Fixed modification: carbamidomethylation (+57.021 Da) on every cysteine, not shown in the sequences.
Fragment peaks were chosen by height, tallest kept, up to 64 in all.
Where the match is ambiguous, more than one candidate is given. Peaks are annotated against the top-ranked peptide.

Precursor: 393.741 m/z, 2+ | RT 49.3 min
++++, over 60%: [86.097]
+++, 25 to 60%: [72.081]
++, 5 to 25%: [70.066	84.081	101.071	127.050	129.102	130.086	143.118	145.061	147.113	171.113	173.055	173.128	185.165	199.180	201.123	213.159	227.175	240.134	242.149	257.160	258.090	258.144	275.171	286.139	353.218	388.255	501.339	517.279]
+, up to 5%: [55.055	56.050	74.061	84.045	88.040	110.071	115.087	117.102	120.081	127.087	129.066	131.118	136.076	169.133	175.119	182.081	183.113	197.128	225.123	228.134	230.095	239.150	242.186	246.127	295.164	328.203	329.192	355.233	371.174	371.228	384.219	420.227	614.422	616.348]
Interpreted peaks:
147.113	y1 +K
275.171	y2 +Q
388.255	y3 +I
501.339	y4 +L
614.422	y5 +L
173.055	b2 +GD
286.139	b3 +L
129.102	y1-18
130.086	y1-17
257.160	y2-18
371.228	y3-17
145.061	a2
258.144	a3
355.233	LIQ internal
84.045	immonium Q-17
84.081	immonium K-17
86.097	immonium L/I
88.040	immonium D
101.071	immonium Q
Shortlist: {"GDLLIQK": "99%"}
Modifications: none | Molecular formula: C35H63N9O11 | Calculated monoisotopic mass: 785.4647 Da | Explained intensity: 47% | Bonds covered: 5 of 6 | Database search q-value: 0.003 | Specificity: one end was not made by the enzyme | Order not shown by the fragments: G1-D2

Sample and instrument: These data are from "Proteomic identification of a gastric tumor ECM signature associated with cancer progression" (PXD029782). The biological material was derived from Homo sapiens. Conditions of this sample: material: normal distant gastric mucosa ECM (decellularized); clinical group: gastric adenocarcinoma patient. For digestion, trypsin was used. Acquired on Q Exactive with HCD.